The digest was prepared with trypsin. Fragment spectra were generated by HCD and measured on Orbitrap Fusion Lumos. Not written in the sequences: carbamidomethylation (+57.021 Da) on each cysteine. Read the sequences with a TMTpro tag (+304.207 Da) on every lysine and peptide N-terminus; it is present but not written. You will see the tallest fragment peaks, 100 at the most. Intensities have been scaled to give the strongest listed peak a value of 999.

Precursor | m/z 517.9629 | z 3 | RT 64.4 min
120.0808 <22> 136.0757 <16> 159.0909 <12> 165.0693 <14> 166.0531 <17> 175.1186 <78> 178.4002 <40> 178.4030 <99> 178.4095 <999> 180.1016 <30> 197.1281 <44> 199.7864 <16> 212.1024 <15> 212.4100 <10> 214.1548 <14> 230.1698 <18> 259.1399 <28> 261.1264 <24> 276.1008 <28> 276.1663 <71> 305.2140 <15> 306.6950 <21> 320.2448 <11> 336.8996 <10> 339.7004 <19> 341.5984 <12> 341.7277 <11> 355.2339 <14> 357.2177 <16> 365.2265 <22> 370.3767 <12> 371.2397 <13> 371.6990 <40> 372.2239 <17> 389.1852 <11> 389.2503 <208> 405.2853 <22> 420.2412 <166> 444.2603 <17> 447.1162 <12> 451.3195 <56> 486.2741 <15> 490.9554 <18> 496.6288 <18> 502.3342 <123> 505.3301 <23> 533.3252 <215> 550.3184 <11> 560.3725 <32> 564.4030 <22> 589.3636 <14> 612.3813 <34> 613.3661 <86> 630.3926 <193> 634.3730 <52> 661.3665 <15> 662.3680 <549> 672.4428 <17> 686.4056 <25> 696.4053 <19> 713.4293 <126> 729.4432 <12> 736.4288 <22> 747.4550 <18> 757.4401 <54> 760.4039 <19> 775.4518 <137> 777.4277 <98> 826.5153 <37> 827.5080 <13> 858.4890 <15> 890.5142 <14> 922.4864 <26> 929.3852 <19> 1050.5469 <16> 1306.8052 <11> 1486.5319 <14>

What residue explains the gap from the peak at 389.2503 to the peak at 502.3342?
Observed difference: 113.0839. Matching residue: leucine or isoleucine (L/I). Residue mass: 113.0841.

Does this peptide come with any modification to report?
Yes, oxidation on M5.

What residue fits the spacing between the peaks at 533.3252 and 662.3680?
They sit 129.0428 apart, and that matches glutamate (E) (residue mass 129.0426).

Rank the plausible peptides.
DLEIM[+15.9949]QILTR
Confidence in the match: 99%

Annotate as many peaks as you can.
175.1186 is y1+, 276.1663 is y2+, 389.2503 is y3+, 502.3342 is y4+, 630.3926 is y5+, 777.4277 is y6+, 890.5142 is y7+, 420.2412 is b1+, 533.3252 is b2+, 662.3680 is b3+, 775.4518 is b4+, 922.4864 is b5+, 1050.5469 is b6+, 259.1399 is y2-NH3+, 371.2397 is y3-H2O+, 372.2239 is y3-NH3+, 612.3813 is y5-H2O+, 613.3661 is y5-NH3+, 306.6950 is y5-H2O++, 713.4293 is y6-CH4SO+, 760.4039 is y6-NH3+, 826.5153 is y7-CH4SO+, 757.4401 is b4-H2O+, 858.4890 is b5-CH4SO+, 505.3301 is a2+, 634.3730 is a3+, 747.4550 is a4+, 496.6288 is precursor-CH4SO+++, 261.1264 is int(IM[+15.9949]), 276.1008 is int(M[+15.9949]Q), 355.2339 is int(QIL), 389.1852 is int(IM[+15.9949]Q), 305.2140 is tag ion

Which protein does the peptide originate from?
Caspase-7 (CASP7, P55210), residues 255 to 264.

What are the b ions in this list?
b1, b2, b3, b4, b5 and b6.